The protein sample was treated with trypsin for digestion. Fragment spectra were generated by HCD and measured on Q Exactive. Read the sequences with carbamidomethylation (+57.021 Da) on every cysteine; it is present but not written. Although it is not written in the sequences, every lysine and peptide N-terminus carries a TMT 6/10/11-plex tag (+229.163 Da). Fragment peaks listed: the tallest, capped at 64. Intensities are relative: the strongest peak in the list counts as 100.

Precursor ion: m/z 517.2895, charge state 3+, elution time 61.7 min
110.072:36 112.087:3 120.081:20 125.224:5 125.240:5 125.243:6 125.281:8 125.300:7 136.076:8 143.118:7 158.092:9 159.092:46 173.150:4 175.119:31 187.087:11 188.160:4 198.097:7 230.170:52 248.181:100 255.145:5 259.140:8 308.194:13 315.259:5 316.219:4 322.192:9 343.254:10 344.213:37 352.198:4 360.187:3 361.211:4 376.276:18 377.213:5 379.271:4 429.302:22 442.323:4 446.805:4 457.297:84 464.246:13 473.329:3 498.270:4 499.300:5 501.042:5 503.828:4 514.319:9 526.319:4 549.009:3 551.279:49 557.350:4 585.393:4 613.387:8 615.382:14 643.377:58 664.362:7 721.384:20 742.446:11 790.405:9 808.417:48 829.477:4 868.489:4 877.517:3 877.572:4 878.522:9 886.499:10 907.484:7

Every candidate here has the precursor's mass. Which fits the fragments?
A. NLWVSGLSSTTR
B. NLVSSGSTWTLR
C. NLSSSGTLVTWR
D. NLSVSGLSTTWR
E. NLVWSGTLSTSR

Best fit: A
Matching the b and y ions to the spectrum gives 14 for A, 3 for B, 3 for C, 3 for D and 9 for E.

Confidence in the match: very strong, 99%
Fragment assignments:
| m/z | ion |
|---|---|
| 112.087 | imm R-17 |
| 158.092 | y1-17 |
| 159.092 | imm W |
| 175.119 | y1 |
| 230.170 | tag ion |
| 259.140 | y2-17 |
| 316.219 | a1 |
| 344.213 | b1 |
| 360.187 | y3-17 |
| 377.213 | y3 |
| 429.302 | a2 |
| 457.297 | b2 |
| 464.246 | y4 |
| 551.279 | y5 |
| 615.382 | a3 |
| 643.377 | b3 |
| 664.362 | y6 |
| 721.384 | y7 |
| 742.446 | b4 |
| 790.405 | y8-18 |
| 808.417 | y8 |
| 829.477 | b5 |
| 868.489 | b6-18 |
| 886.499 | b6 |
| 907.484 | y9 |